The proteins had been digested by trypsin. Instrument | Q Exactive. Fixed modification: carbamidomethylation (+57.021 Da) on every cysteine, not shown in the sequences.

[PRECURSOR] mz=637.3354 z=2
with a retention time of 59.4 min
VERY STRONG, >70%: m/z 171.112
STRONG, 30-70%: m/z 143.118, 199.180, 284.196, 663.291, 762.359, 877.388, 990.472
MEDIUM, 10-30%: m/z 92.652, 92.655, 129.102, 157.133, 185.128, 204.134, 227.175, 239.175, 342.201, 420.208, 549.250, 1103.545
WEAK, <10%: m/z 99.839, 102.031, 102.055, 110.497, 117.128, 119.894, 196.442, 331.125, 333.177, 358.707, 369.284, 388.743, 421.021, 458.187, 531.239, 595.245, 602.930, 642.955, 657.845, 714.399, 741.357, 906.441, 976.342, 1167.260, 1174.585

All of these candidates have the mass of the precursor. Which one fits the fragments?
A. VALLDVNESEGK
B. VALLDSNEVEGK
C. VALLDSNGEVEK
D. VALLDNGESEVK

A (VALLDVNESEGK).

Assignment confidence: near certain, 99%
What each peak is: immonium E 102.055, y1-H2O 129.102, a2 143.118, AL-CO internal 157.133, b2 171.112, AL internal 185.128, LL-CO internal 199.180, y2 204.134, LL internal 227.175, b3 284.196, NES internal 331.125, y3 333.177, LLD internal 342.201, y4 420.208, DVNE internal 458.187, y5-H2O 531.239, y5 549.250, y6 663.291, y7 762.359, y8 877.388, y9 990.472, y10 1103.545, y11 1174.585